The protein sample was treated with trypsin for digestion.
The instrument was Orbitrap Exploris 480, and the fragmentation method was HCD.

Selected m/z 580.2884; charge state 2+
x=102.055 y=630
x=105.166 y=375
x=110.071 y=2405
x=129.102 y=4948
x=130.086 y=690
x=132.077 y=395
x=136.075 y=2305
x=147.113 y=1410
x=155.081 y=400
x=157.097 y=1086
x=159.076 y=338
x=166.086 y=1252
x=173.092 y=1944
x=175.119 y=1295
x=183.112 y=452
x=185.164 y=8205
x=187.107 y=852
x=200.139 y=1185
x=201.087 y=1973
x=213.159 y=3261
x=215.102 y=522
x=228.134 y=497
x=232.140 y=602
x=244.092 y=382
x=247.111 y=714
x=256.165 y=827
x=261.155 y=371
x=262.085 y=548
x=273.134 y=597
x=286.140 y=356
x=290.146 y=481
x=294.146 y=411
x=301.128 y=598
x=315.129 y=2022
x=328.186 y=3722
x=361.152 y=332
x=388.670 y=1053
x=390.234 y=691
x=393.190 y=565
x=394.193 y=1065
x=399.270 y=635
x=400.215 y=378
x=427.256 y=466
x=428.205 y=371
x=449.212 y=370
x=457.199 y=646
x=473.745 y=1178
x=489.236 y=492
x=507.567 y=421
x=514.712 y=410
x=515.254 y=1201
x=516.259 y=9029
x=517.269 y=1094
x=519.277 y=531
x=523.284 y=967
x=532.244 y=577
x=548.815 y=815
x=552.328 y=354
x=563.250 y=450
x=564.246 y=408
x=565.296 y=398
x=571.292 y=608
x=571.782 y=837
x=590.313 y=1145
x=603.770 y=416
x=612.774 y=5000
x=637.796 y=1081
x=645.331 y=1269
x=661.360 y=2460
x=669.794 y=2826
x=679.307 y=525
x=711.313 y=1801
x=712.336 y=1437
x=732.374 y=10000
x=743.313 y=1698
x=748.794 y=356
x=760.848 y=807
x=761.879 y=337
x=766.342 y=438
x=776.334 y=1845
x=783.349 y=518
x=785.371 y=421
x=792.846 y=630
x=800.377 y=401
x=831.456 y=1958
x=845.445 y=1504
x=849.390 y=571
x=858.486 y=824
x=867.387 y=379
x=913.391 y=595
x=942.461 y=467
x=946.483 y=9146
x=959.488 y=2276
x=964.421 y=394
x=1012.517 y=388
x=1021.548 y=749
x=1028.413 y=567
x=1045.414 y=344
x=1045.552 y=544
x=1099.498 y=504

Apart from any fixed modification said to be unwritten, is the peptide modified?
Modifications to report: none.

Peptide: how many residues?
10 residues long.

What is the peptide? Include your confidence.
1. AENLSQNIDR - almost certain

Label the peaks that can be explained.
102.055 = immonium E | 173.092 = a2 | 175.119 = y1 | 201.087 = b2 | 290.146 = y2 | 315.129 = b3 | 517.269 = y4 | 645.331 = y5 | 845.445 = y7 | 942.461 = y8-NH3 | 959.488 = y8
Another precursor seems to contribute: LVDVAAAEKDK, 2+, precursor 579.82. Ions: 147.113 = y1 | 213.159 = b2 | 328.186 = b3 | 390.234 = y3 | 427.256 = b4 | 519.277 = y4 | 590.313 = y5 | 831.456 = y8 | 946.483 = y9 | 1045.552 = y10